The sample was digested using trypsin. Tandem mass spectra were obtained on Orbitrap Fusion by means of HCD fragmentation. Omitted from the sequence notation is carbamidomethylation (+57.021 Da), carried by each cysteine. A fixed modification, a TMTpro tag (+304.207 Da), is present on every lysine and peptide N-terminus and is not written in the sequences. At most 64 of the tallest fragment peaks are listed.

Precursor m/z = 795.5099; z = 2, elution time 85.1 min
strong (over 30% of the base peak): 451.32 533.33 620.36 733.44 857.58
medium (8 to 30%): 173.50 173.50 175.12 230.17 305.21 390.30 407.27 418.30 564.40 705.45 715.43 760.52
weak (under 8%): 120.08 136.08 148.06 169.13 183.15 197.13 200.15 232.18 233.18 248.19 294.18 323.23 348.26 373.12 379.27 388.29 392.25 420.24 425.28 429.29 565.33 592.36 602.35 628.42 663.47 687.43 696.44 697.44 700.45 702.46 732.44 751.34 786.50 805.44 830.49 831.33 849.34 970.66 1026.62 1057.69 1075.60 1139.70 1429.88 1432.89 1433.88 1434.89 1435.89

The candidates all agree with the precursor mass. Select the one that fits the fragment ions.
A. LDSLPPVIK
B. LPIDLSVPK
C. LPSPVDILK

(A)
How many b and y ions does each candidate match? 15 for A, 3 for B and 5 for C.

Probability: 0.99
What each peak is:
y_5	857.58
b_4	733.44
b_3	620.36
y_1	451.32
b_2	533.33
a_4	705.45
y_2	564.40
y_4	760.52
tag ion	305.21
b_1	418.30
b_4-H2O	715.43
int(LPPV)	407.27
a_1	390.30
y_5 2+	429.29
a_3	592.36
b_3-H2O	602.35
int(PPV)	294.18
y_3	663.47
y_7	1057.69
b_5	830.49
int(PV-CO)	169.13
y_6	970.66
b_7	1026.62
int(PV)	197.13
prec-H2O 2+	786.50
b_8	1139.70